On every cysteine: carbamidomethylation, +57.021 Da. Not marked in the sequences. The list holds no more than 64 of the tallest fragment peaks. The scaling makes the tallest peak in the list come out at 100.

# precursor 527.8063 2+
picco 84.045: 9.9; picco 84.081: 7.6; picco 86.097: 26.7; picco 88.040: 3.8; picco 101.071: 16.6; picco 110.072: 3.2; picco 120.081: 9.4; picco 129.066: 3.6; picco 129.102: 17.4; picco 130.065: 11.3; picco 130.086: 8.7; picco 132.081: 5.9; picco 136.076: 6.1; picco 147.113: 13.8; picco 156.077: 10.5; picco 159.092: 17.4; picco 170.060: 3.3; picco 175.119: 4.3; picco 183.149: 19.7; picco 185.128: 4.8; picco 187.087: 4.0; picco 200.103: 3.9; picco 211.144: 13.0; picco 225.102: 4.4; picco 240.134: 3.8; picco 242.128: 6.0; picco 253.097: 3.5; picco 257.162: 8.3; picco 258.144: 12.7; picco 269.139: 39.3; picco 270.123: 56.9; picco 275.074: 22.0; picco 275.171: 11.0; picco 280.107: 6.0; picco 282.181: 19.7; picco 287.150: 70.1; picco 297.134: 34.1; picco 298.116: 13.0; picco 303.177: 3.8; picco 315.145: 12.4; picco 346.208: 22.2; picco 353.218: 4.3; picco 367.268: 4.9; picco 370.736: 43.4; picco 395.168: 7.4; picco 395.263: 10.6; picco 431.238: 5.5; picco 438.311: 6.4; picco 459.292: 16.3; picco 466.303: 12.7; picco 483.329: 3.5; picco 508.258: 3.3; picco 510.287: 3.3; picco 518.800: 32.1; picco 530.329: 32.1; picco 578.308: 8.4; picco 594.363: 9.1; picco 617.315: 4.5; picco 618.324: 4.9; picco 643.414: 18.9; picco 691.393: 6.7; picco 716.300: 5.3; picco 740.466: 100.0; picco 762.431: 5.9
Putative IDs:
1) QWPLALAQK, 99%
PTMs: none | Matched intensity: 73% | Protein match: Chitin-binding protein CbpD (cbpD, Q9I589) | Protein's organism: Pseudomonas aeruginosa | Neutral mass: 1053.598 Da | Residues the ladder does not order: Q1-W2
Fragment annotation:
84.045  Q-NH3 immonium
84.081  K-NH3 immonium
86.097  L/I immonium
101.071  a1
129.102  y1-H2O
130.086  y1-NH3
147.113  y1
159.092  W immonium
183.149  int PL-CO
185.128  int LA
200.103  int AQ
211.144  int PL
257.162  y2-H2O
258.144  y2-NH3
275.171  y2
282.181  int PLA
287.150  a2
297.134  b2-H2O
298.116  b2-NH3
315.145  b2
346.208  y3
370.736  y7++
395.168  b3-NH3
395.263  int PLAL
459.292  y4
466.303  int PLALA
508.258  b4-NH3
518.800  p-H2O++
530.329  y5
578.308  b5-H2O
594.363  int PLALAQ
643.414  y6
691.393  b6-H2O
740.466  y7
762.431  b7-H2O

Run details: The biological source of the sample is Pseudomonas aeruginosa PAO1. Experimental condition: strain: PAO1; material: cell lysate; medium: iron-starvation medium. The sample was digested using trypsin. MS used: Q Exactive.